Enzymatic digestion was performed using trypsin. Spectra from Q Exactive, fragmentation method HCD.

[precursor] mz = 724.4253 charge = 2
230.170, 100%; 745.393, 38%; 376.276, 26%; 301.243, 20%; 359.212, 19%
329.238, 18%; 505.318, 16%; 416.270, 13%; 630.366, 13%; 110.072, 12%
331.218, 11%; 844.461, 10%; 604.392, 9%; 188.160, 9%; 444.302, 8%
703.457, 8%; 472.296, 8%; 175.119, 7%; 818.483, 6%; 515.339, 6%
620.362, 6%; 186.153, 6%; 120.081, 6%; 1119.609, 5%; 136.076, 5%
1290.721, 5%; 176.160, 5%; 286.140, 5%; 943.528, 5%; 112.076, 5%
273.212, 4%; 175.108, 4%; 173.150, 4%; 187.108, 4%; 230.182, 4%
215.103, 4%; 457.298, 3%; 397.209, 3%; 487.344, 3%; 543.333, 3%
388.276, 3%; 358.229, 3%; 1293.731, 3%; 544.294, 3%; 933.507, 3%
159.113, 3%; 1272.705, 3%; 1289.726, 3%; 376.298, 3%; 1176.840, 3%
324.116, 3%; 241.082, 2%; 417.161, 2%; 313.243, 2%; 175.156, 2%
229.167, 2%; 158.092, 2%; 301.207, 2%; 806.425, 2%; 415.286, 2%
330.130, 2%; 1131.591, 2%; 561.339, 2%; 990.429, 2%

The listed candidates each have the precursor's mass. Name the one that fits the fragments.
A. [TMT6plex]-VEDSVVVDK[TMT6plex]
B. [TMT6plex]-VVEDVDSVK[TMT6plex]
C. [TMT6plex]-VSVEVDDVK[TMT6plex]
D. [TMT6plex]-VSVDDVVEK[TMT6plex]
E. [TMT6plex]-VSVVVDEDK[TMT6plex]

Candidate D, [TMT6plex]-VSVDDVVEK[TMT6plex]. Matched fragment ions of the b and y series: 3 for A, 3 for B, 6 for C, 14 for D and 6 for E.

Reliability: 99%
Marked peaks: 376.28 = y1, 505.32 = y2, 604.39 = y3, 703.46 = y4, 818.48 = y5, 933.51 = y6, 1119.61 = y8, 329.24 = b1, 416.27 = b2, 515.34 = b3, 630.37 = b4, 745.39 = b5, 844.46 = b6, 943.53 = b7, 301.24 = a1, 388.28 = a2, 487.34 = a3, 159.11 = internal SV-CO, 187.11 = internal SV, 215.10 = internal VD, 330.13 = internal VDD, 417.16 = internal SVDD, 230.17 = tag ion